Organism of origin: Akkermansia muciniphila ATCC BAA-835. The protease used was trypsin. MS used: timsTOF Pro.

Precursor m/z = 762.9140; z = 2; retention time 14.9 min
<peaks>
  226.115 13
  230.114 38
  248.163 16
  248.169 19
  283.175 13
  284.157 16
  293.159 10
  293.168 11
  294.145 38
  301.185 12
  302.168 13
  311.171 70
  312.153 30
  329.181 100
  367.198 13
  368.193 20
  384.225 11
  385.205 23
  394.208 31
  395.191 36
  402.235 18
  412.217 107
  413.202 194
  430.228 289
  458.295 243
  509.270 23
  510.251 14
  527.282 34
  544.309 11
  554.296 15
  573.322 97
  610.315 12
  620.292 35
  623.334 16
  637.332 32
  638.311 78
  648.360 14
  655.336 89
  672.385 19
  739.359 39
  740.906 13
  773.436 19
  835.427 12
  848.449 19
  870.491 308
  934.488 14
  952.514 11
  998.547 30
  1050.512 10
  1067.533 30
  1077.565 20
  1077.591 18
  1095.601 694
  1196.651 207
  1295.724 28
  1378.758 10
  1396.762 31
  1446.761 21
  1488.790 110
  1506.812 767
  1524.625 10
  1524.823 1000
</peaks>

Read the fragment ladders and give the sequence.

In neutral form, the 2+ precursor at m/z 762.9140 has a mass of 1523.813 Da.

With water plus a proton (19.018) as the starting point, the y ladder from the C-terminus reads:
y2 248.163: +229.145 = a gap that may be K + T (this step gives no order)
y4 458.295: +210.132 = a gap that may be L/I + P (this step gives no order)
y5 573.322: +115.027 = D
y6 672.385: +99.063 = V
y7 773.436: +101.051 = T
y8 870.491: +97.055 = P
y9 998.547: +128.056 = Q
y10 1095.601: +97.054 = P
y11 1196.651: +101.050 = T
y12 1295.724: +99.073 = V
y13 1396.762: +101.038 = T
Remainder from the last y ion to MH+: 128.06 = Q

b series, read from the N-terminus, beginning at a proton (1.007):
b2 230.114: +229.107 = a gap that may be Q + T (this step gives no order)
b3 329.181: +99.067 = V
b4 430.228: +101.047 = T
b5 527.282: +97.054 = P
b6 655.336: +128.054 = Q
b? 952.514: +297.178 = an unresolved gap
b? 1067.533: +115.019 = D

Combined: QTVTPQPTVD[gap 210.132][gap 229.145]. These steps give only the mass of each gap.

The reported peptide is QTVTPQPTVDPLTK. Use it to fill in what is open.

PL accounts for the 210.132 gap (calc. 210.137).
TK accounts for the 229.145 gap (calc. 229.143).
Calculated mass 1523.820 Da; observed 1523.813 Da.

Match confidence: 99%
Peak annotations: 230.114 [b2] | 248.163 [y2] | 284.157 [int TVT-H2O] | 301.185 [a3] | 302.168 [int TVT] | 311.171 [b3-H2O] | 312.153 [b3-NH3] | 329.181 [b3] | 402.235 [a4] | 412.217 [b4-H2O] | 413.202 [b4-NH3] | 430.228 [b4] | 458.295 [y4] | 509.270 [b5-H2O] | 510.251 [b5-NH3] | 527.282 [b5] | 573.322 [y5] | 623.334 [int PTVDPL] | 637.332 [b6-H2O] | 638.311 [b6-NH3] | 648.360 [y12++] | 655.336 [b6] | 672.385 [y6] | 773.436 [y7] | 835.427 [b8-H2O] | 870.491 [y8] | 934.488 [b9-H2O] | 952.514 [b9] | 998.547 [y9] | 1050.512 [b10-NH3] | 1067.533 [b10] | 1077.591 [y10-H2O] | 1095.601 [y10] | 1196.651 [y11] | 1295.724 [y12] | 1378.758 [y13-H2O] | 1396.762 [y13] | 1524.823 [prec]